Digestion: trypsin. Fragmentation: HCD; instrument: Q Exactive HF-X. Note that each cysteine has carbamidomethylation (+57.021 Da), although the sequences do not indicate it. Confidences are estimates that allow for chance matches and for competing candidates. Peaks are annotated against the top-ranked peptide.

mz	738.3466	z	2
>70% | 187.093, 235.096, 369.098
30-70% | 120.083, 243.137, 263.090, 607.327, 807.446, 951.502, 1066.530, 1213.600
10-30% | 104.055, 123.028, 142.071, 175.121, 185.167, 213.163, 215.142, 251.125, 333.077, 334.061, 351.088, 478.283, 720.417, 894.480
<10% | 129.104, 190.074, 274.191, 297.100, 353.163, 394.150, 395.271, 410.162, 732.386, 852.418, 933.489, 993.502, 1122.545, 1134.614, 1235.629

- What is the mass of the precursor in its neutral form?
  The expression (m/z − 1.00728) × 2 evaluates to 1474.679 Da.

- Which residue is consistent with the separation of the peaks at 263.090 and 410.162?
  Observed difference: 147.072. Matching residue: phenylalanine (F). Residue mass: 147.068.

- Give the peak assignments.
  175.121 [y_1 +R], 274.191 [y_2 +V], 478.283 [y_4 +GF], 607.327 [y_5 +E], 720.417 [y_6 +I], 807.446 [y_7 +S], 894.480 [y_8 +S], 951.502 [y_9 +G], 1066.530 [y_10 +D], 1213.600 [y_11 +F], 263.090 [b_2 +MM], 410.162 [b_3 +F], 933.489 [y_9-18], 235.096 [a_2], 215.142 [int(IE-28)], 243.137 [int(IE)], 394.150 [int(MFD)], 104.055 [imm M], 120.083 [imm F]

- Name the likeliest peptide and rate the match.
  MMFDGSSIEGFVR (prob. 99%)

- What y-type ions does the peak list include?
  y1, y2, y4, y5, y6, y7, y8, y9, y10 and y11.

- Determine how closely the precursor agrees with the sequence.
  Referenced to the computed m/z of 738.3365, the error is +13.7 ppm.

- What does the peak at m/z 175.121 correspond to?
  The annotation at m/z 175.121 is y_1, which stands for the last residue (R), charge 1+.

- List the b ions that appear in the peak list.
  b2 and b3.